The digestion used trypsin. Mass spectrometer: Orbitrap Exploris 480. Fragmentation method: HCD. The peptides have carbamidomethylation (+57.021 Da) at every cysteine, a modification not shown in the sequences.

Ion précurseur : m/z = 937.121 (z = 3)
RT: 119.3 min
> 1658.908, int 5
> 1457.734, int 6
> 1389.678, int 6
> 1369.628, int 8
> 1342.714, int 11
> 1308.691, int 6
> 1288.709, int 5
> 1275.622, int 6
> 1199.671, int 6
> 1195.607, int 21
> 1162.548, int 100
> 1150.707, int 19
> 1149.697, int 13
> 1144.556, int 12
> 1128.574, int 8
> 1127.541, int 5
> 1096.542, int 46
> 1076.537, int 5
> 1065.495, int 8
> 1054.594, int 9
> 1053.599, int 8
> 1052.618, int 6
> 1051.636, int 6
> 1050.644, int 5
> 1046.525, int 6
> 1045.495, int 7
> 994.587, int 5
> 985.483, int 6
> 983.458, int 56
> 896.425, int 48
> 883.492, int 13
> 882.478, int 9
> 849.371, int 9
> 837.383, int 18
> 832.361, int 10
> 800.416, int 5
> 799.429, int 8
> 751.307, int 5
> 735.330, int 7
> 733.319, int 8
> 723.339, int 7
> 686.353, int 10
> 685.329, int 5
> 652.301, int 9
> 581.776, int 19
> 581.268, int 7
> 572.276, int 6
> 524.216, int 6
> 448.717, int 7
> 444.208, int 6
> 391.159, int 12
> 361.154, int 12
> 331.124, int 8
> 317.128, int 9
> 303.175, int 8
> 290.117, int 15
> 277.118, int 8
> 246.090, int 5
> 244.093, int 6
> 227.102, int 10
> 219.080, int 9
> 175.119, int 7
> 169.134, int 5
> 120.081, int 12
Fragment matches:
mz,ion
175.119,y(1) +R
685.329,y(5)
896.425,y(7) +PN
448.717,y(7) 2+
983.458,y(8) +S
1096.542,y(9) +L
1195.607,y(10) +V
1308.691,y(11) +L
219.080,b(2) +SM
290.117,b(3) +A
361.154,b(4) +A
524.216,b(5) +Y
581.268,y(4)-NH3
751.307,b(8)-H2O
331.124,int(SQD)
120.081,Imm-F
Peptide matches:
1. SMAAYSSALSSQDTTLVLSPNSEFFR - 90%
Formula: C122H189N31O43S; Explained intensity: 36%; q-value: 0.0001; Order not shown by the fragments: S1-M2, S6-T15, P20-N21, S22-F25